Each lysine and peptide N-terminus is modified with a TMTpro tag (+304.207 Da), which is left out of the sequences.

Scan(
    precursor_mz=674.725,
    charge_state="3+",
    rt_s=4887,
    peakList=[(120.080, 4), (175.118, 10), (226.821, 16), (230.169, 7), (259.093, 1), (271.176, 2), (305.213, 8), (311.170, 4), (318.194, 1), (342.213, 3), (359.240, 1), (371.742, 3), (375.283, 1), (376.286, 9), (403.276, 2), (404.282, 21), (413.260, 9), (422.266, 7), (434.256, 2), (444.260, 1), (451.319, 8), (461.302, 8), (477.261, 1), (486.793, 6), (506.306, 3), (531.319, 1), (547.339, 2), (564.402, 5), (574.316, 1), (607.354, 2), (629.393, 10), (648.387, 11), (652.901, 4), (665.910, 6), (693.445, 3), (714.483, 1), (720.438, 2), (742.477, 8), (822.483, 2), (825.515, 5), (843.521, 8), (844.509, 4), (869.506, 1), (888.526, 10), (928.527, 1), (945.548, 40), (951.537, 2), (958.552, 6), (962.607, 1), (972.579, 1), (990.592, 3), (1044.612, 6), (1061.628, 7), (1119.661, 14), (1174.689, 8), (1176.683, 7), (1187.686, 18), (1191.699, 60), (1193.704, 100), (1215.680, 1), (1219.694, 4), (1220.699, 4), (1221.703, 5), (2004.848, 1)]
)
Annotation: 305.213 -> whole tag; 434.256 -> b1; 451.319 -> y1; 547.339 -> b2; 564.402 -> y2; 648.387 -> b3; 693.445 -> y3; 822.483 -> y4; 844.509 -> b5; 951.537 -> y5; 958.552 -> b6
Rank 1: EITPVNIEEELK, 90%
Molecular formula: C78[13C]14H154N16[15N]4O29
Calculated mass: 2021.1542 Da
Explained intensity: 10%
Backbone bonds with an ion: 10 of 11
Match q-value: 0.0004
Observed mass: 2021.153 Da
Order not shown by the fragments: P4-V5
Further peaks fit a co-eluting peptide: VGPALTFALR [z=2] - 175.118 -> y1; 359.240 -> y3; 461.302 -> b2; 506.306 -> y4; 607.354 -> y5; 629.393 -> b4; 720.438 -> y6; 742.477 -> b5; 843.521 -> b6; 888.526 -> y8; 945.548 -> y9; 990.592 -> b7; 1061.628 -> b8

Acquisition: Protease used: trypsin. The peptides were measured on Orbitrap Fusion Lumos.